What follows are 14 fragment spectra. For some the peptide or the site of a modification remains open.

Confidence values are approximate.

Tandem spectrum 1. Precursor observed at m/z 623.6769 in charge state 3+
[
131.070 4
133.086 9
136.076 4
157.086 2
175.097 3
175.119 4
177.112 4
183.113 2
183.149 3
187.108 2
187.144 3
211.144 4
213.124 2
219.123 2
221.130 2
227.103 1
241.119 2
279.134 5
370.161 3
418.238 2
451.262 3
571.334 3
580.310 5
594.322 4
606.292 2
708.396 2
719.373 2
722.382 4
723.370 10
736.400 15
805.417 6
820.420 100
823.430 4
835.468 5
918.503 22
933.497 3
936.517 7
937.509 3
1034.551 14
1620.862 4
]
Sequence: IPPNSNLVTIPE[Methyl]EIYR
Estimated probability: 60%
Could also be: IPPNSNLVTIPEE[Methyl]IYR (prob. 25%)
The fragments leave the site open.
Ions assigned (best match):
- 136.076: Y immonium
- 175.119: y1
- 183.149: a2
- 211.144: b2
- 213.124: int. PE[Methyl]-CO
- 241.119: int. PE[Methyl]
- 370.161: int. PE[Methyl]E
- 451.262: y3
- 580.310: y4
- 606.292: b6-NH3
- 719.373: b7-NH3
- 723.370: y5
- 736.400: b7
- 820.420: y6
- 835.468: b8
- 918.503: b9-H2O
- 933.497: y7
- 936.517: b9
- 1034.551: y8

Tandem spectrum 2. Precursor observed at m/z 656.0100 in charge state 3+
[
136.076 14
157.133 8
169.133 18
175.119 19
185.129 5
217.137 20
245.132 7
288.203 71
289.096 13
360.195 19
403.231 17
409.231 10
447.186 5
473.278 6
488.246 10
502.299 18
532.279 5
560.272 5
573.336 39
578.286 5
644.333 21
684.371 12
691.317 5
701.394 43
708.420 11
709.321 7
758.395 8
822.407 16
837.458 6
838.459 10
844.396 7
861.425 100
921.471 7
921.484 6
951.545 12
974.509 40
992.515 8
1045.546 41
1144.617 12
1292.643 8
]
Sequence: LMS[Formyl]TTFLVAIC[Carbamidomethyl]QAVDLR
Estimated probability: 40%
Could also be: LMST[Formyl]TFLVAIC[Carbamidomethyl]QAVDLR (prob. 25%); LMSTT[Formyl]FLVAIC[Carbamidomethyl]QAVDLR (prob. 25%)
The fragments leave the site open.
Ions assigned (best match):
- 157.133: int. AI-CO
- 175.119: y1
- 185.129: int. AI
- 217.137: a2
- 245.132: b2
- 288.203: y2
- 289.096: int. C[Carbamidomethyl]Q
- 403.231: y3
- 502.299: y4
- 573.336: y5
- 684.371: y6-NH3
- 691.317: b6-H2O
- 701.394: y6
- 709.321: b6
- 822.407: b7
- 844.396: y7-NH3
- 861.425: y7
- 921.471: b8
- 974.509: y8
- 992.515: b9
- 1045.546: y9
- 1144.617: y10

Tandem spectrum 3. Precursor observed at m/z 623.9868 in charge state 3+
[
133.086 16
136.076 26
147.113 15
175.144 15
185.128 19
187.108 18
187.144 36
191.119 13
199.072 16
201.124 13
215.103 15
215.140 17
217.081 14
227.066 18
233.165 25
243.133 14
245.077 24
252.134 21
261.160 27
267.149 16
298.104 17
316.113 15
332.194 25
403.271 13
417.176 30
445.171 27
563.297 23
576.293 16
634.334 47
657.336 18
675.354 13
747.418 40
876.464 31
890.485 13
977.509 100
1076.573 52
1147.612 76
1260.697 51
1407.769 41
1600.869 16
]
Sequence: EDAFFLAVTELAC[Carbamidomethyl]AK[Carbamidomethyl]K
Estimated probability: 70%
Could also be: none
Ions assigned:
- 147.113: y1
- 185.128: int. LA
- 201.124: int. VT
- 215.140: int. EL-CO
- 217.081: a2
- 227.066: b2-H2O
- 233.165: int. FL-CO
- 243.133: int. EL
- 245.077: b2
- 261.160: int. FL
- 298.104: b3-H2O
- 316.113: b3
- 403.271: y3
- 445.171: b4-H2O
- 563.297: y4
- 634.334: y5
- 747.418: y6
- 876.464: y7
- 977.509: y8
- 1076.573: y9
- 1147.612: y10
- 1260.697: y11
- 1407.769: y12

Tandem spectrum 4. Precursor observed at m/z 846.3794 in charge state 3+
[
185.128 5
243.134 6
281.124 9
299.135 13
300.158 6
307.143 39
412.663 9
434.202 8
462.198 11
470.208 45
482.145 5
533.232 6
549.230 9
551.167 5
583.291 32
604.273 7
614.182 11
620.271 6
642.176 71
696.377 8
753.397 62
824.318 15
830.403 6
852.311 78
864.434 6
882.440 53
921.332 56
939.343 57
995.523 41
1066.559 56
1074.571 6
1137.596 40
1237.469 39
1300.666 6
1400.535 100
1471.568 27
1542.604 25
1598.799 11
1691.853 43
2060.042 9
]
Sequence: C[Pyro-carbamidomethyl]SHGGC[Carbamidomethyl]PISPSNYAALEGILYC[Carbamidomethyl]K
Estimated probability: 70%
Could also be: none
Ions assigned:
- 185.128: int. AL
- 243.134: int. LE
- 281.124: int. PSN-H2O
- 299.135: int. PSN
- 300.158: int. LEG
- 307.143: y2
- 462.198: int. PSNY
- 470.208: y3
- 482.145: b5
- 533.232: int. PSNYA
- 583.291: y4
- 604.273: int. PSNYAA
- 614.182: a6
- 642.176: b6
- 696.377: y5
- 753.397: y6
- 824.318: a8
- 852.311: b8
- 864.434: y7-H2O
- 882.440: y7
- 921.332: b9-H2O
- 939.343: b9
- 995.523: y8
- 1066.559: y9
- 1137.596: y10
- 1237.469: b12
- 1300.666: y11
- 1400.535: b13
- 1471.568: b14
- 1542.604: b15
- 1598.799: y14

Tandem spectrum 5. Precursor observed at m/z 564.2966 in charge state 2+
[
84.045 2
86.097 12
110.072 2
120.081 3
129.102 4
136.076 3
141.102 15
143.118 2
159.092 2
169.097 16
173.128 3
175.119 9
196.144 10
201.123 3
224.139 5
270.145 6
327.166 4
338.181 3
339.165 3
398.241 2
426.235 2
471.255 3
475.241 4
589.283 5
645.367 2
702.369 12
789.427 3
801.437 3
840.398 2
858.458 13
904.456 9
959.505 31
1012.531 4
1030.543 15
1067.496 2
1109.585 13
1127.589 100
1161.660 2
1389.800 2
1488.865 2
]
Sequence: none found

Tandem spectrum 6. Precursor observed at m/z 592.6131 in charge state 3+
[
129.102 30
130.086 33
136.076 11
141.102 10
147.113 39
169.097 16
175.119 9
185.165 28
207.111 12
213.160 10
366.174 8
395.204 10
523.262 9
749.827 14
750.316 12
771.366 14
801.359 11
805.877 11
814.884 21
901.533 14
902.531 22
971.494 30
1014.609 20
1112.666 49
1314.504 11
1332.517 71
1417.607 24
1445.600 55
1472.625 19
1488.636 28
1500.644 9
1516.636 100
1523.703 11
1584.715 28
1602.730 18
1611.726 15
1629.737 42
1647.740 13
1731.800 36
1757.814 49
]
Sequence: FSTLNHTNYSELALK + a calcium ion in place of two protons (+37.947 Da) (site open)
Estimated probability: 40%
Could also be: none
Ions assigned:
- 129.102: y1-H2O
- 130.086: y1-NH3
- 136.076: Y immonium
- 147.113: y1
- 207.111: a2
- 750.316: b13-NH3++
- 771.366: y13++
- 805.877: y14-H2O++
- 814.884: y14++
- 1314.504: b11-H2O
- 1332.517: b11
- 1417.607: a12
- 1445.600: b12
- 1488.636: a13
- 1516.636: b13
- 1523.703: y13-H2O

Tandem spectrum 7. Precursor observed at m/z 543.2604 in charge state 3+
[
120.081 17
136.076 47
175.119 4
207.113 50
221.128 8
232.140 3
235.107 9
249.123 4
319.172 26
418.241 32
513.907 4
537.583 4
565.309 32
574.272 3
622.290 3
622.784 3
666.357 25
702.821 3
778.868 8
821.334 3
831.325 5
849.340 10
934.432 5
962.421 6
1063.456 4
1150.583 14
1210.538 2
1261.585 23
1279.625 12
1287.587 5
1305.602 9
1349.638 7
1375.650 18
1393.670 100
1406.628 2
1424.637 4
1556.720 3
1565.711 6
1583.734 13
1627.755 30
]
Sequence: AYNETFTLTFVSGR, carrying a sodium ion in place of a proton (+21.982 Da) at an undetermined site
Estimated probability: 90%
Could also be: none
Ions assigned:
- 120.081: F immonium
- 136.076: Y immonium
- 175.119: y1
- 207.113: a2
- 221.128: int. TF-CO
- 232.140: y2
- 235.107: b2
- 249.123: int. TF
- 319.172: y3
- 418.241: y4
- 537.583: precursor-NH3+++
- 565.309: y5
- 666.357: y6
- 778.868: y13++
- 831.325: b7-H2O
- 849.340: b7
- 934.432: a8
- 962.421: b8
- 1210.538: b10
- 1279.625: y11
- 1375.650: y12-H2O
- 1393.670: y12
- 1556.720: y13

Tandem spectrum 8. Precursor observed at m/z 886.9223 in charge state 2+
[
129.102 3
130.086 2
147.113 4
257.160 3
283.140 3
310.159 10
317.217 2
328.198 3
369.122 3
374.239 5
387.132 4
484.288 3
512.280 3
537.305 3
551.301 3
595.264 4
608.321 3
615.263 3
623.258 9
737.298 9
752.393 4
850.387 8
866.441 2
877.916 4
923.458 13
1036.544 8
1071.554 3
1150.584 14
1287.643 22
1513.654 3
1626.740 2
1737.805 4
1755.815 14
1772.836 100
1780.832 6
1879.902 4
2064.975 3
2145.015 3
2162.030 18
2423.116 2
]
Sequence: C[Pyro-carbamidomethyl]VGSVHNLGNGGTYGGLK
Estimated probability: 70%
Could also be: none
Ions assigned:
- 129.102: y1-H2O
- 130.086: y1-NH3
- 147.113: y1
- 317.217: y3
- 369.122: b4-H2O
- 374.239: y4
- 387.132: b4
- 537.305: y5
- 595.264: a6
- 623.258: b6
- 737.298: b7
- 752.393: y8
- 850.387: b8
- 866.441: y9
- 877.916: precursor-H2O++
- 923.458: y10
- 1036.544: y11
- 1150.584: y12
- 1287.643: y13
- 1513.654: b16
- 1626.740: b17
- 1772.836: precursor

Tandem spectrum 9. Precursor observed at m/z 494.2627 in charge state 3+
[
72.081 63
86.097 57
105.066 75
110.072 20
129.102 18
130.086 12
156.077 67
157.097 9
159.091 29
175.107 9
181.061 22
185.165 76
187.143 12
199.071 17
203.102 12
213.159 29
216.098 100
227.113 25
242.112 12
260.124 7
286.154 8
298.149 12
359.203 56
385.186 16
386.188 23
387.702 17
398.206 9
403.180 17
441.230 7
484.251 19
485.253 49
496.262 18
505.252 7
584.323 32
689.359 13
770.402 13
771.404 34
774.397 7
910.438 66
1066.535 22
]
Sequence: VLTTGVN[Deamidated]GELHPSR
Estimated probability: 98%
Could also be: none
Modified residues: deamidation on N7
Ions assigned:
- 72.081: V immonium
- 86.097: L/I immonium
- 110.072: H immonium
- 185.165: a2
- 213.159: b2
- 242.112: int. TTG-H2O
- 260.124: int. TTG
- 359.203: y3
- 398.206: y7++
- 496.262: y4
- 505.252: y9++
- 910.438: y8
- 1066.535: y10

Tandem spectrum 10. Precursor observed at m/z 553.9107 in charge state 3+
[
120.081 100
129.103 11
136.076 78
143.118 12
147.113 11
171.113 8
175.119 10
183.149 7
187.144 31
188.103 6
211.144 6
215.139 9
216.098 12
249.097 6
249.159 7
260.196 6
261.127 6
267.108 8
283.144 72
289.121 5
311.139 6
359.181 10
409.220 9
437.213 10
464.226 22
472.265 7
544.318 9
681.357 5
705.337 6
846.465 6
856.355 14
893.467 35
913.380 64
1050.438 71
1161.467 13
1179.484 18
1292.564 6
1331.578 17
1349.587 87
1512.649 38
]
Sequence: FYGIEHGGGYDSW[Oxidation]R
Estimated probability: 75%
Could also be: none
Ions assigned:
- 120.081: F immonium
- 136.076: Y immonium
- 143.118: int. GI-CO
- 171.113: int. GI
- 175.119: y1
- 249.097: int. EH-H2O
- 267.108: int. EH
- 283.144: a2
- 311.139: b2
- 359.181: y2-H2O
- 437.213: int. GIEH
- 464.226: y3
- 856.355: y7
- 913.380: y8
- 1050.438: y9
- 1161.467: y10-H2O
- 1179.484: y10
- 1292.564: y11
- 1331.578: y12-H2O
- 1349.587: y12
- 1512.649: y13

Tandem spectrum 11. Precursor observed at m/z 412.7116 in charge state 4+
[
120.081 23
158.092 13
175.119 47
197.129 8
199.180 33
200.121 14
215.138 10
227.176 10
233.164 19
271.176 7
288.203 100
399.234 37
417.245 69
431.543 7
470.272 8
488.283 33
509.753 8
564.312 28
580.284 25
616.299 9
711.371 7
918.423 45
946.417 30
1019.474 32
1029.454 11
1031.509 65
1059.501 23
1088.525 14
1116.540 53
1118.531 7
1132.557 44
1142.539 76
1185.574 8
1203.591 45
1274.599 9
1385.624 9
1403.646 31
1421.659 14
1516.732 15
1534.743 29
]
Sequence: LLEEAPSPALTAELR plus a calcium ion in place of two protons (+37.947 Da), site not determined
Estimated probability: 90%
Could also be: none
Ions assigned:
- 158.092: y1-NH3
- 175.119: y1
- 197.129: int. LT-H2O
- 199.180: a2
- 200.121: y3-H2O++
- 215.138: int. LT
- 227.176: b2
- 271.176: y2-NH3
- 288.203: y2
- 399.234: y3-H2O
- 417.245: y3
- 470.272: y4-H2O
- 488.283: y4
- 918.423: a9
- 946.417: b9
- 1031.509: a10
- 1059.501: b10
- 1142.539: b11-H2O
- 1403.646: y13-H2O
- 1421.659: y13
- 1516.732: y14-H2O
- 1534.743: y14

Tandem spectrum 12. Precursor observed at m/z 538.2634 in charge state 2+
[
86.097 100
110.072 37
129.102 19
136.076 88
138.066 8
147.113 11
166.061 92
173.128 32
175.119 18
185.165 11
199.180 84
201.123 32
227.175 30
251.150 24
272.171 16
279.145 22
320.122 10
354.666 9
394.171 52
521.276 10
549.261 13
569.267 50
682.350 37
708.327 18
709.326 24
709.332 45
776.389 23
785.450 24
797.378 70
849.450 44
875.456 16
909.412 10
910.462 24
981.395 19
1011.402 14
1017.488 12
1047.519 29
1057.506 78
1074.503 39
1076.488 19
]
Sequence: [Formyl]-HLDIGSSYR
Estimated probability: 90%
Could also be: none
Modified residues: formylation on the N-terminus
Ions assigned:
- 86.097: L/I immonium
- 110.072: H immonium
- 136.076: Y immonium
- 138.066: a1
- 166.061: b1
- 175.119: y1
- 251.150: a2
- 279.145: b2
- 394.171: b3
- 569.267: y5
- 682.350: y6
- 797.378: y7
- 910.462: y8

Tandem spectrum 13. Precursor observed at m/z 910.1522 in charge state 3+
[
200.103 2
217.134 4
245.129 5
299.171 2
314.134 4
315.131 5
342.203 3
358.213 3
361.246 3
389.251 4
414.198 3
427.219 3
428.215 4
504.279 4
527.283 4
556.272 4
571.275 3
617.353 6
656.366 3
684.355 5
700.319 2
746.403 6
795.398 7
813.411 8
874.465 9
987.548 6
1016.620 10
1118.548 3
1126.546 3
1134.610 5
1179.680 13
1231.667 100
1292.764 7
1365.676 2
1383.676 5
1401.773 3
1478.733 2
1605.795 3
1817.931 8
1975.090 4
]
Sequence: AQDLQGSLPTDLSGLPFLQELDLTR via the M+1 peak
Estimated probability: 99%
Could also be: none
Modified residues: none
Ions assigned:
- 200.103: b2
- 217.134: int. PF-CO
- 245.129: int. PF
- 299.171: int. LQG
- 314.134: int. PTD
- 315.131: b3
- 342.203: int. LDL
- 358.213: int. LPF
- 389.251: y3
- 414.198: int. DLQG
- 427.219: int. LPTD
- 428.215: b4
- 504.279: y4
- 556.272: b5
- 571.275: int. PTDLSG
- 700.319: b7
- 746.403: y6
- 795.398: b8-H2O
- 813.411: b8
- 874.465: y7
- 987.548: y8
- 1126.546: b11
- 1134.610: y9
- 1231.667: y10
- 1365.676: b14-H2O
- 1383.676: b14
- 1401.773: y12

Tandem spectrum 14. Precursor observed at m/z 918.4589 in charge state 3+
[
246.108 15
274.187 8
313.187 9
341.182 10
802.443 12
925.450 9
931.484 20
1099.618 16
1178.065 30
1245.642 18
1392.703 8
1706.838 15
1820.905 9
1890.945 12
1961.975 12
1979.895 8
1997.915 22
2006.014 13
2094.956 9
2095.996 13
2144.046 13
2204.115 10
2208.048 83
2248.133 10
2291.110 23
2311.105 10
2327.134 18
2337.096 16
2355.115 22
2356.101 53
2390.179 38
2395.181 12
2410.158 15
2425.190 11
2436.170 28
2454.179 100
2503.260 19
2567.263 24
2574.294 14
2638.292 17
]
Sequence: SGTIM[Oxidation]ELLAEDGKPVSVDTPLFVIAP and a calcium ion in place of two protons (+37.947 Da), position not fixed by the fragments
Estimated probability: 40%
Could also be: none
Ions assigned:
- 246.108: b3
- 341.182: b4-H2O
- 1178.065: b22++
- 1245.642: y23-H2O++
- 1392.703: y13
- 1979.895: b19-H2O
- 1997.915: b19
- 2006.014: y19
- 2094.956: b20
- 2144.046: b21-CH4SO
- 2208.048: b21
- 2248.133: y21
- 2291.110: b22-CH4SO
- 2337.096: b22-H2O
- 2355.115: b22
- 2356.101: b22 isotope
- 2390.179: b23-CH4SO
- 2395.181: y22
- 2436.170: b23-H2O
- 2454.179: b23
- 2503.260: b24-CH4SO
- 2567.263: b24
- 2574.294: b25-CH4SO
- 2638.292: b25

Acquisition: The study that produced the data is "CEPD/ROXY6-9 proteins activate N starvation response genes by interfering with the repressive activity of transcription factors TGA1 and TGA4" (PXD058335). The sample derives from Arabidopsis thaliana. Proximity labeling (TurboID) was used to identify proteins near the glutaredoxin-like protein ROXY9/CEPD in Arabidopsis roots, to understand how CEPDs activate nitrogen starvation response genes through TGA1/TGA4 transcription factors. Roots from UBQ10:HA2-TurboID-ROXY9 lines (cepd quadruple mutant background) and a UBQ10:HA2-TurboID control line, grown under full-nutrition or full-to-low nitrogen transfer regimes, were biotin-labeled in 4 independent experiments. For digestion, trypsin was used. The experiment used Q Exactive HF as its mass spectrometer. These are deconvoluted peaks, so an ion of higher charge, the precursor included, can appear at its 1+ m/z.